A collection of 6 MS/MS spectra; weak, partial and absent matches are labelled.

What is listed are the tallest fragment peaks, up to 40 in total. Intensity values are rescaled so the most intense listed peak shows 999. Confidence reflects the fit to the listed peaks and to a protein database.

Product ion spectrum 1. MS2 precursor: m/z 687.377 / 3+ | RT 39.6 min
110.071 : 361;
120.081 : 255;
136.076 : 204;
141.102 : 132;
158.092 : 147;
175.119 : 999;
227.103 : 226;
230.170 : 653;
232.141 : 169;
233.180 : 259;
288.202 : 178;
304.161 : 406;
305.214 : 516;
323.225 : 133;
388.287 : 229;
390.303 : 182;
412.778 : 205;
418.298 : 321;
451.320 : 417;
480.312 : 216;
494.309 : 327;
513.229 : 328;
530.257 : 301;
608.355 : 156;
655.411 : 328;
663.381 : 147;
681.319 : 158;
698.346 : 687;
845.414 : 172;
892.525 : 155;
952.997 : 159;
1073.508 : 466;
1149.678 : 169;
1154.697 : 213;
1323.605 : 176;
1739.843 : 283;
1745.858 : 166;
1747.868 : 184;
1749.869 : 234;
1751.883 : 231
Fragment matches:
m/z 175.12: y1 +R
m/z 304.16: y2 +E
m/z 530.26: y4 +PE
m/z 698.35: y6 +PA
m/z 845.41: y7 +F
m/z 1073.51: y9 +PM
m/z 1323.61: y11 +SY
m/z 412.78: b2^2 +(tmtpro)-K(tmtpro)S
m/z 494.31: b3^2 +Y
m/z 608.36: b5^2 +PM
m/z 158.09: y1-17
m/z 513.23: y4-17
m/z 681.32: y6-17
m/z 227.10: int(PE)
m/z 120.08: imm. F
m/z 136.08: imm. Y
m/z 305.21: tag ion
Assignment: (tmtpro)-K(tmtpro)SYPMFPAPEER
Confidence: secure
Other contenders: none close

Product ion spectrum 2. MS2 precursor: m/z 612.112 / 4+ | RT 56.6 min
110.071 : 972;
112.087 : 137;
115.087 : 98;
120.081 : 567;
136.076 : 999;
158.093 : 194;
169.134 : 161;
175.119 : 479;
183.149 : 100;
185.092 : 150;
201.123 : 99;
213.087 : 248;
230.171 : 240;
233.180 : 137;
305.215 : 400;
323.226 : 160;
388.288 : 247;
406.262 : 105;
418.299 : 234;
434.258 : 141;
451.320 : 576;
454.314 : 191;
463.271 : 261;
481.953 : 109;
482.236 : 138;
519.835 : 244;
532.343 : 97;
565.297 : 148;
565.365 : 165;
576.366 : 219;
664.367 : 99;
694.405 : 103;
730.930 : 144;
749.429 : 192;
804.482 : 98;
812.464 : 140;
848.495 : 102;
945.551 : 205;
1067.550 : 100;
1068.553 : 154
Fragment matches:
m/z 175.12: y1 +R
m/z 749.43: y7
m/z 848.50: y8 +V
m/z 945.55: y9 +P
m/z 418.30: b1 +(tmtpro)-I
m/z 454.31: b3^2 +GK(tmtpro)
m/z 519.84: b4^2 +M
m/z 694.41: b7^2 +HPD
m/z 463.27: b7^3
m/z 158.09: y1-17
m/z 185.09: int(PD-28)
m/z 213.09: int(PD)
m/z 110.07: imm. H
m/z 112.09: imm. R-17
m/z 120.08: imm. F
m/z 305.22: tag ion
Assignment: (tmtpro)-IGK(tmtpro)MHPDIPVSVIFGAR
Confidence: secure
Other contenders: none close

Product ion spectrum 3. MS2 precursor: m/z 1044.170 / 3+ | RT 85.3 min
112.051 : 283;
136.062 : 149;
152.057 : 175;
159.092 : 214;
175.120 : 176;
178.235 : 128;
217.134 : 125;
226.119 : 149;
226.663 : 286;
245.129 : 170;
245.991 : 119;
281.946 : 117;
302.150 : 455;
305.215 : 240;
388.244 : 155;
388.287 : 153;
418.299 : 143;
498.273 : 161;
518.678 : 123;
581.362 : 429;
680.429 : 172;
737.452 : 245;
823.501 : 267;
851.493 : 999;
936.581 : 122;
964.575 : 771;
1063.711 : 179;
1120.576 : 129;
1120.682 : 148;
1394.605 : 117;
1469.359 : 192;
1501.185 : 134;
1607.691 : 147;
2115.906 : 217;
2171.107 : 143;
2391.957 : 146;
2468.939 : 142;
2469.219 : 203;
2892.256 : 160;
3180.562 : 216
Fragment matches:
m/z 175.12: y1 +R
m/z 418.30: b1 +(tmtpro)-L
m/z 581.36: b2 +Y
m/z 680.43: b3 +V
m/z 737.45: b4 +G
m/z 851.49: b5 +N
m/z 964.58: b6 +I
m/z 823.50: a5
m/z 936.58: a6
m/z 302.15: int(PFG)
m/z 305.22: tag ion
Assignment: (tmtpro)-LYVGNIPFGITEEAM(ox)M(ox)DFFNAQMR
Confidence: uncertain
Other contenders: (tmtpro)-LYVGNIPFGITEEAM(ox)MDFFNAQM(ox)R (outside chance); (tmtpro)-LYVGNIPFGITEEAMM(ox)DFFNAQM(ox)R (outside chance)

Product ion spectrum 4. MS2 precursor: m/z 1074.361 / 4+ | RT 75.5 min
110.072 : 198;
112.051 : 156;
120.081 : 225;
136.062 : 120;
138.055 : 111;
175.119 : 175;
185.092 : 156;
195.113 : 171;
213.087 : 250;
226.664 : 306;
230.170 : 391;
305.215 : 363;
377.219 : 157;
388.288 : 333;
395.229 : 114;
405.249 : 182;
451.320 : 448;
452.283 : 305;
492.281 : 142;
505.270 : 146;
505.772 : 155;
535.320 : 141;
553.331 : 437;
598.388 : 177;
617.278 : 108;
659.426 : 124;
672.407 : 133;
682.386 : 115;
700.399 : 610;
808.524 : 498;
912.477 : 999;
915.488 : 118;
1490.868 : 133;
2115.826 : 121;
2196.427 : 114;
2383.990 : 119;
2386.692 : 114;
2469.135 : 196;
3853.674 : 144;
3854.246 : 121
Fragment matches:
m/z 451.32: y1 +K(tmtpro)
m/z 598.39: y2 +F
m/z 808.52: y4 +PL
m/z 452.28: b1 +(tmtpro)-F
m/z 553.33: b2 +T
m/z 700.40: b3 +F
m/z 912.48: b5 +PD
m/z 535.32: b2-18
m/z 682.39: b3-18
m/z 672.41: a3
m/z 185.09: int(SP)
m/z 195.11: int(PP)
m/z 213.09: int(PD)
m/z 395.23: int(PPLS)
m/z 405.25: int(PPPL)
m/z 492.28: int(PPPLS)
m/z 110.07: imm. H
m/z 120.08: imm. F
m/z 305.22: tag ion
Assignment: (tmtpro)-FTFPDPPPLSPPVLGLHGVTFGYQGQK(tmtpro)PLFK(tmtpro)
Confidence: uncertain
Other contenders: none close

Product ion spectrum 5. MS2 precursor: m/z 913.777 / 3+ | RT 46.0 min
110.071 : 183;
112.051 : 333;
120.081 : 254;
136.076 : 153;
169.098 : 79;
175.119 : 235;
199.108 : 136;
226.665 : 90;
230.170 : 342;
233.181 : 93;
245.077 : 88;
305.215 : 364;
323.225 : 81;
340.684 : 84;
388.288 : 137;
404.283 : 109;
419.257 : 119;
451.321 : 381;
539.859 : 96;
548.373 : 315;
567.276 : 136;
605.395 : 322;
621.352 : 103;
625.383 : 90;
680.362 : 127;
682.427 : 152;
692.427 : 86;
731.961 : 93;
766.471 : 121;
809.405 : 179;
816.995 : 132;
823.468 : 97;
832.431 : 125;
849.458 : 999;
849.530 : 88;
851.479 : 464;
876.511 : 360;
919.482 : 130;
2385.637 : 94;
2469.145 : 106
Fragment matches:
m/z 451.32: y1 +K(tmtpro)
m/z 625.38: y3 +SS
m/z 851.48: y5 +PE
m/z 567.28: b2 +(tmtpro)-M(ox)D
m/z 680.36: b3 +I
m/z 809.41: b4 +E
m/z 120.08: imm. F
m/z 305.22: tag ion
Assignment: (tmtpro)-M(ox)DIETNDTFSDEAVPESSK(tmtpro)
Confidence: probable
Other contenders: none close

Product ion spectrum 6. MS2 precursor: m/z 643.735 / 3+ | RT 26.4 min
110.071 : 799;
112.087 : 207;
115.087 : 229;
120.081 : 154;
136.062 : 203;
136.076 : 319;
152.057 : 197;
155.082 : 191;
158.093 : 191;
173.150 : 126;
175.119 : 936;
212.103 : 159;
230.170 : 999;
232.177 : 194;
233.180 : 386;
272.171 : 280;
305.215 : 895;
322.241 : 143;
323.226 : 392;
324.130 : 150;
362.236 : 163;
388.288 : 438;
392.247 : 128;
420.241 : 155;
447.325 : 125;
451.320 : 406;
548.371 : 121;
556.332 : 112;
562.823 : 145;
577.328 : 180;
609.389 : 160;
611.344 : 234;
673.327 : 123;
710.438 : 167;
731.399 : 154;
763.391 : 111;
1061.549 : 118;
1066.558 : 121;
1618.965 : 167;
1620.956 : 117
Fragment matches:
m/z 451.32: y1 +K(tmtpro)
m/z 609.39: y3 +GT
m/z 710.44: y4 +T
m/z 362.24: b1 +(tmtpro)-G
m/z 305.22: tag ion
Assignment: (tmtpro)-GTK(tmtpro)GPGITGTK(tmtpro)
Confidence: probable
Other contenders: none close

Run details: The sample was obtained from Homo sapiens. Sample conditions: strain: LNCaP; material: nuclear lysate. Cleavage enzyme: trypsin. Spectra were recorded on Orbitrap Exploris 480 using HCD fragmentation.